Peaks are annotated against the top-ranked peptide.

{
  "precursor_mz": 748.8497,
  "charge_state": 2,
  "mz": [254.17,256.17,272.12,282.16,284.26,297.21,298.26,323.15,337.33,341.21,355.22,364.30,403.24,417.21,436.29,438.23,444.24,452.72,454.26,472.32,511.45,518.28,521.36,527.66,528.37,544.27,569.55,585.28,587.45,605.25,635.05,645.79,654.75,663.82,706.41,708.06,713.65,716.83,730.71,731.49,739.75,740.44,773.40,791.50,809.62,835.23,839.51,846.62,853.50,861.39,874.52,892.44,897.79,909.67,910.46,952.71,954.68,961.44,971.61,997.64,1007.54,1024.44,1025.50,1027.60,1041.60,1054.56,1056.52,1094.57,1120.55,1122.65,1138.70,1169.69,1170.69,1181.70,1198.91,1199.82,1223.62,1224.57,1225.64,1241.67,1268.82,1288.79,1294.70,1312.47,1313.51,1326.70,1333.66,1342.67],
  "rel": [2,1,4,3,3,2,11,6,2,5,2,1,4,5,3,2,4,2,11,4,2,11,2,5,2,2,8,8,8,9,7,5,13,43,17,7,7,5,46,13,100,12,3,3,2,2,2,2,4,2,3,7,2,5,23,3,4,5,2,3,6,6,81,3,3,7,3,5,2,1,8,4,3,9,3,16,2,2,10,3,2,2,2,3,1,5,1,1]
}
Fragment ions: 739.75 = prec-H2O++, 1025.50 = y9, 663.82 = y12++, 910.46 = y8, 706.41 = y6, 518.28 = y4, 454.26 = b5-H2O, 1225.64 = y11, 605.25 = y5, 587.45 = b6, 1138.70 = y10, 1007.54 = y9-H2O, 341.21 = b4-H2O, 961.44 = b10-H2O, 1094.57 = b11, 1326.70 = y12, 853.50 = y7, 272.12 = b3, 403.24 = y3, 472.32 = b5, 791.50 = b8, 874.52 = b9-H2O, 773.40 = b8-H2O, 1241.67 = b12, 1120.55 = y10-H2O, 1223.62 = b12-H2O, 254.17 = b3-H2O
Putative IDs:
* AVTSIDGM[Oxidation]TSDFAR[Label:13C(6)15N(4)] (0.99)
Modifications: oxidation on M8 and a heavy SILAC label on R14
Elemental formula: C55[13C]6H99N13[15N]4O24S
Bond coverage: 11 of 13
Organism: Staphylococcus aureus
Measured neutral mass: 1495.685 Da
Residues the ladder does not order: A1-V2, A13-R14

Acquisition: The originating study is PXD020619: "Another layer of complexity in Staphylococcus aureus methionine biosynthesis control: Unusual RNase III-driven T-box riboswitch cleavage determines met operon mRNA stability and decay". This sample is of Staphylococcus aureus subsp. aureus str. Newman origin. Sample conditions: strain: Newman; material: cells; medium: chemically defined medium without methionine; treatment: methionine addition after methionine deprivation; dose: 10 mM methionine. The digesting enzyme was trypsin. Fragments were measured at unit resolution, so match them within 0.5 m/z.